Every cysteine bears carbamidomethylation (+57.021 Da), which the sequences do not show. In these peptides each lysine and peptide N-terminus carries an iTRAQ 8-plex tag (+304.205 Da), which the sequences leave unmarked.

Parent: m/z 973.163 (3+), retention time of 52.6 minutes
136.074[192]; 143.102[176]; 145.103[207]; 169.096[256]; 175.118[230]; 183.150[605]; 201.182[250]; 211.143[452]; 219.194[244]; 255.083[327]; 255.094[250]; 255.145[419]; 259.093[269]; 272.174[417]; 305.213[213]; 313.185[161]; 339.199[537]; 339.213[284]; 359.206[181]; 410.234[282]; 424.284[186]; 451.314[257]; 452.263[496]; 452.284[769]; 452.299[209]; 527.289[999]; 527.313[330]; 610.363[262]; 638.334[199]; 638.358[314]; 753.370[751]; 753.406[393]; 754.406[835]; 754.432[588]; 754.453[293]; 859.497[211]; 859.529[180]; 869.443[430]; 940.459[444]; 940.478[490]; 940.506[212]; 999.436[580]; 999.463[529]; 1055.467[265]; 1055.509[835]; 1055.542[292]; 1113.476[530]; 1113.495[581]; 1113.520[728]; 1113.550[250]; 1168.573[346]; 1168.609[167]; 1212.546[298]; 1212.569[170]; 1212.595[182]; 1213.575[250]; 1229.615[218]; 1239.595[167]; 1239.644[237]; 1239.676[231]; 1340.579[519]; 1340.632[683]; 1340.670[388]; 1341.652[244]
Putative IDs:
  FWDMDNVQPLQAIDADGGLPASPR (very high)
Chemical formula: C122[13C]7H197N34[15N]O40S
Theoretical neutral mass: 2916.4383 Da
Backbone bonds with an ion: 16 of 23
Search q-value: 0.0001
Neutral mass: 2916.467 Da
Labelled peaks:
527.29: y_5
1055.51: y_11
452.28: b_1
1340.63: b_8
754.43: y_8
1113.50: b_6
999.46: b_5
940.48: y_10
869.44: y_9
255.15: y_2-NH3
272.17: y_2
638.36: b_2
610.36: a_2
1213.58: b_7 M+1
1239.64: y_13
175.12: y_1
305.21: intact tag
424.28: a_1
359.21: y_3
1212.57: b_7
1168.61: y_12

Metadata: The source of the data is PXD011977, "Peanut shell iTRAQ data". Taxon: Arachis hypogaea. Sample details: run type: fraction series; material: shell; extract: high-pH reversed-phase peptide fraction; itraq channels: mixed treatment conditions. Protease used: trypsin. MS used: TripleTOF 5600.